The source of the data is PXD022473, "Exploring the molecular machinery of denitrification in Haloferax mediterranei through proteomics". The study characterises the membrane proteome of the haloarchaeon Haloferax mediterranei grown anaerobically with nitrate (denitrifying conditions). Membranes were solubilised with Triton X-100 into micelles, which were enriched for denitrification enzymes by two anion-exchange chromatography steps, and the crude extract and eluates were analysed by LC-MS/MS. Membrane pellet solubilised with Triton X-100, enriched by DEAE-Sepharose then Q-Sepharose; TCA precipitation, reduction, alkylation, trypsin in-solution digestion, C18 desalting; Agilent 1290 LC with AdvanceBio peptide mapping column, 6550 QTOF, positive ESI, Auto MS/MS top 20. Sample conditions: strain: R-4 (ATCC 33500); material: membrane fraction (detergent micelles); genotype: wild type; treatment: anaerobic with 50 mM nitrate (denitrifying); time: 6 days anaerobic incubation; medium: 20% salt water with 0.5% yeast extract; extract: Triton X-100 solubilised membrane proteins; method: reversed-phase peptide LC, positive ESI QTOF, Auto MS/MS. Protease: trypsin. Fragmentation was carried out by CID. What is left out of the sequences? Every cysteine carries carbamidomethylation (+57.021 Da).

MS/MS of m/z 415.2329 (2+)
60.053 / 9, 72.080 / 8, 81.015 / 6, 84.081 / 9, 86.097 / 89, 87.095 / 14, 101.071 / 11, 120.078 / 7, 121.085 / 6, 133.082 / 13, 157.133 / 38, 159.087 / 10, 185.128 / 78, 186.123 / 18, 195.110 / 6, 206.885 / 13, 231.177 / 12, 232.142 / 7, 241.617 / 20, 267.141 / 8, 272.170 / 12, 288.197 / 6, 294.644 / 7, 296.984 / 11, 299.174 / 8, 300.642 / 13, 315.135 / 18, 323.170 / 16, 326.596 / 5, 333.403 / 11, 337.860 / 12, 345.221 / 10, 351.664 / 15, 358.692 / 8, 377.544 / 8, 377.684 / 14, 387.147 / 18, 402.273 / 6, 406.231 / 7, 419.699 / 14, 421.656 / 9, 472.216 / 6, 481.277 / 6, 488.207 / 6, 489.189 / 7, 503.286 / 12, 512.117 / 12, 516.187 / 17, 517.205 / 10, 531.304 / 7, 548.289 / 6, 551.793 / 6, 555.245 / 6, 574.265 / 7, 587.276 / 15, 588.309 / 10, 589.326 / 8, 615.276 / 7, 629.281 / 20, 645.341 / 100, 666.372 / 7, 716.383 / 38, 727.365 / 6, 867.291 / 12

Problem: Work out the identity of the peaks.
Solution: 232.142 -> y2 +GR, 345.221 -> y3 +I, 531.304 -> y4 +W, 645.341 -> y6 +GG, 716.383 -> y7 +A, 358.692 -> y7^2, 185.128 -> b2 +LA, 299.174 -> b4 +GG, 157.133 -> a2, 406.231 -> precursor-H2O^2, 86.097 -> L/I immonium

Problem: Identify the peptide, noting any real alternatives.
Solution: LAGGWIGR
How sure: 90%

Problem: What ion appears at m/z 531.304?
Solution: m/z 531.304 represents y4, namely the last 4 residues (WIGR), charge 1+.

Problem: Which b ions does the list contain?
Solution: b2 and b4.